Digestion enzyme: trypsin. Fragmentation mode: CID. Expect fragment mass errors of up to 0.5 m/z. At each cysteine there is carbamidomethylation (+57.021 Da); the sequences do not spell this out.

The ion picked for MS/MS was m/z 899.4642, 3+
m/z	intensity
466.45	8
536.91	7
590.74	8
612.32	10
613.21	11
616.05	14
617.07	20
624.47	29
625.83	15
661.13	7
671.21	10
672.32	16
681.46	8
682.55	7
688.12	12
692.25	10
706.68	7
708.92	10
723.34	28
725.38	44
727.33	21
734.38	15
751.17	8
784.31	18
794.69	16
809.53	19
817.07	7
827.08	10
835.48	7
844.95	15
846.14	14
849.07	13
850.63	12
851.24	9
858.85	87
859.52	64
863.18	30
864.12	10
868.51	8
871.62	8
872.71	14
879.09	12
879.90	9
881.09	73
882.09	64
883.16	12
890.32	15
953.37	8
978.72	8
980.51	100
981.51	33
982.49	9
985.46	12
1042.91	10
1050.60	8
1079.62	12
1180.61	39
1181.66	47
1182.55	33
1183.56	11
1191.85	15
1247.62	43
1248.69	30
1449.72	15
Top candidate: KVEVEAAPEPEAAQPAVPAAEPEAPAK, near certain, 99%
Modifications: none | Molecular formula: C119H190N30O41 | Mass error: +0.1 ppm | Share of listed intensity explained: 44%
Explained peaks:
466.45	8	unassigned
536.91	7	unassigned
590.74	8	unassigned
612.32	10	y6
613.21	11	unassigned
616.05	14	unassigned
617.07	20	unassigned
624.47	29	y13++
625.83	15	b12++
661.13	7	b13++
671.21	10	unassigned
672.32	16	unassigned
681.46	8	unassigned
682.55	7	unassigned
688.12	12	unassigned
692.25	10	unassigned
706.68	7	unassigned
708.92	10	unassigned
723.34	28	y7-H2O
725.38	44	b14++
727.33	21	b7
734.38	15	unassigned
751.17	8	unassigned
784.31	18	unassigned
794.69	16	unassigned
809.53	19	b16++
817.07	7	unassigned
827.08	10	unassigned
835.48	7	unassigned
844.95	15	unassigned
846.14	14	unassigned
849.07	13	unassigned
850.63	12	unassigned
851.24	9	unassigned
858.85	87	b17++
859.52	64	unassigned
863.18	30	unassigned
864.12	10	unassigned
868.51	8	unassigned
871.62	8	unassigned
872.71	14	y18++
879.09	12	unassigned
879.90	9	unassigned
881.09	73	unassigned
882.09	64	unassigned
883.16	12	unassigned
890.32	15	unassigned
953.37	8	b9
978.72	8	b20++
980.51	100	y10
981.51	33	y10 M+1
982.49	9	unassigned
985.46	12	y20++
1042.91	10	b21++
1050.60	8	b10
1079.62	12	y11
1180.61	39	unassigned
1181.66	47	unassigned
1182.55	33	unassigned
1183.56	11	unassigned
1191.85	15	b24++
1247.62	43	y13
1248.69	30	y13 M+1
1449.72	15	b14